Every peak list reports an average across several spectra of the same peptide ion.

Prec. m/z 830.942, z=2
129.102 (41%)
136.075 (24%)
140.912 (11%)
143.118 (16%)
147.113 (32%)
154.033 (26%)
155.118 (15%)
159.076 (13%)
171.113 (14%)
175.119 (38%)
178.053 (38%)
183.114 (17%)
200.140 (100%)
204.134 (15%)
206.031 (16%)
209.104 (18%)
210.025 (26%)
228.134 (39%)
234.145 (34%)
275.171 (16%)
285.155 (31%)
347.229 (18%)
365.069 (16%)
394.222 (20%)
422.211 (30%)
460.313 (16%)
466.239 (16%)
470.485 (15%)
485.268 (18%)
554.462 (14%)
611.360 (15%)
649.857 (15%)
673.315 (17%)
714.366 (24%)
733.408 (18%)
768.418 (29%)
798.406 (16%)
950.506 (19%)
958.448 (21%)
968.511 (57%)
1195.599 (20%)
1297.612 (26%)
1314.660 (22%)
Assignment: LGGGHGGHN[+0.9840]GLKDIISK, probability 99%
Mods: deamidation on N9
Molecular formula: C71H117N23O23
Protein's organism: Escherichia coli
Interpreted peaks:
129.102 (41%) = y1-H2O+
136.075 (24%) = n/a
140.912 (11%) = n/a
143.118 (16%) = a2+
147.113 (32%) = y1+
154.033 (26%) = n/a
155.118 (15%) = n/a
159.076 (13%) = n/a
171.113 (14%) = b2+
175.119 (38%) = n/a
178.053 (38%) = n/a
183.114 (17%) = n/a
200.140 (100%) = a3+
204.134 (15%) = n/a
206.031 (16%) = n/a
209.104 (18%) = n/a
210.025 (26%) = n/a
228.134 (39%) = b3+
234.145 (34%) = y2+
275.171 (16%) = n/a
285.155 (31%) = b4+
347.229 (18%) = y3+
365.069 (16%) = n/a
394.222 (20%) = a5+
422.211 (30%) = b5+
460.313 (16%) = y4+
466.239 (16%) = n/a
470.485 (15%) = n/a
485.268 (18%) = n/a
554.462 (14%) = n/a
611.360 (15%) = n/a
649.857 (15%) = n/a
673.315 (17%) = b8+
714.366 (24%) = b15++
733.408 (18%) = n/a
768.418 (29%) = n/a
798.406 (16%) = n/a
950.506 (19%) = n/a
958.448 (21%) = b11+
968.511 (57%) = n/a
1195.599 (20%) = n/a
1297.612 (26%) = n/a
1314.660 (22%) = b14+

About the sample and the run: Source organism: Escherichia coli. Fragmentation mode: HCD.